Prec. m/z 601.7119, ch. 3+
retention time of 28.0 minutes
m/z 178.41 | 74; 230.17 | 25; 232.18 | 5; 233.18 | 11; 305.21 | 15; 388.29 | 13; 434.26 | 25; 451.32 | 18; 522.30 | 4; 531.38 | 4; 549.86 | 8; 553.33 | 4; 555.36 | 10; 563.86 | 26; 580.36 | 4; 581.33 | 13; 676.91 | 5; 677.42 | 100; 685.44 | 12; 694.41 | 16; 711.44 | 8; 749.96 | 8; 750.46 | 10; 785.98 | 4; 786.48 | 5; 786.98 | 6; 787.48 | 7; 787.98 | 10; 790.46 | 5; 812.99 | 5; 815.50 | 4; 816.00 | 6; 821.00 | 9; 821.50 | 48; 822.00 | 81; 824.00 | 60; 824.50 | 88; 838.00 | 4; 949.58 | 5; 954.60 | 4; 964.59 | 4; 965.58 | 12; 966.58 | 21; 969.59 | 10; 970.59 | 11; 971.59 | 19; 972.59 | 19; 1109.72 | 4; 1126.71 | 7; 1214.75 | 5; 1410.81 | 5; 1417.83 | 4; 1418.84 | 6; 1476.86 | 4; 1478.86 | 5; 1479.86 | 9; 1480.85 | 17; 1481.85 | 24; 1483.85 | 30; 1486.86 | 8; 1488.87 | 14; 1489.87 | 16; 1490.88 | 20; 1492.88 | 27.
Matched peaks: 305.21 -> intact tag, 434.26 -> b1, 451.32 -> y1, 553.33 -> a2, 555.36 -> y4(2+), 563.86 -> b4(2+), 580.36 -> y2, 581.33 -> b2, 676.91 -> b6(2+), 677.42 -> y3, 685.44 -> y6(2+), 694.41 -> b3, 1109.72 -> y4, 1126.71 -> b4
Best hit: [TMTpro]-EFLK[TMTpro]PEK[TMTpro] (99%)
Calculated monoisotopic mass: 1802.1124 Da
Mass error: +0.8 ppm
Share of listed intensity explained: 24%
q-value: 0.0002

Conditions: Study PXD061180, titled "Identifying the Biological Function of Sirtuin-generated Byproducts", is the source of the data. The biological material was derived from Homo sapiens. Sample conditions: strain: HCT116; material: cell lysate; extract: soluble fraction after 48-58 °C heat gradient; multiplexed treatments: water control, O-acetyl-ADP-ribose, ADP-ribose, nicotinamide, NAD, AMP (1 mM each). Protein digestion was performed with trypsin. Fragmentation by HCD; spectra measured on Orbitrap Fusion Lumos.